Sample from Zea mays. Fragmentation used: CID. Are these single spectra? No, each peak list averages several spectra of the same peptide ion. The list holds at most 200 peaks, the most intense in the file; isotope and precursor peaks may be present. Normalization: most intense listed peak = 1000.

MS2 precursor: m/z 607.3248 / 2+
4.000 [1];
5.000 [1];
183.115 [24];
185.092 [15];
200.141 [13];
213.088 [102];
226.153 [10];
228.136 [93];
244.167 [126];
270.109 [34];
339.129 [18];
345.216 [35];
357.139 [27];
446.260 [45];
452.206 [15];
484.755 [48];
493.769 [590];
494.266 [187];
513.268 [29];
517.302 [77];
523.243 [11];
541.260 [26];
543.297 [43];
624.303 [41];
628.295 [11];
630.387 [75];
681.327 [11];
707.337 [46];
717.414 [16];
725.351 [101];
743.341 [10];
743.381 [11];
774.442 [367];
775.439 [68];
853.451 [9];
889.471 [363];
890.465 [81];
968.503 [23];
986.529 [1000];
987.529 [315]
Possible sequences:
#1 GAVPDGSLATTPK (near certain)
PTMs: none | Chemical formula: C52H88N14O19 | Explained intensity: 92% | Bonds covered: 10 of 12 | Order not shown by the fragments: G1-A2, P12-K13
Ions assigned: internal PD-28 at 185.092 | a3 at 200.141 | internal PD at 213.088 | y2-18 at 226.153 | b3 at 228.136 | y2 at 244.167 | internal PDG at 270.109 | y3 at 345.216 | internal PDGS at 357.139 | y4 at 446.260 | y10-18^2+ at 484.755 | y10^2+ at 493.769 | y10^2+ isotope at 494.266 | y5 at 517.302 | internal PDGSLA at 541.260 | y11^2+ at 543.297 | y6 at 630.387 | y7 at 717.414 | y8 at 774.442 | y8 isotope at 775.439 | y9 at 889.471 | y9 isotope at 890.465 | y10-18 at 968.503 | y10 at 986.529 | y10 isotope at 987.529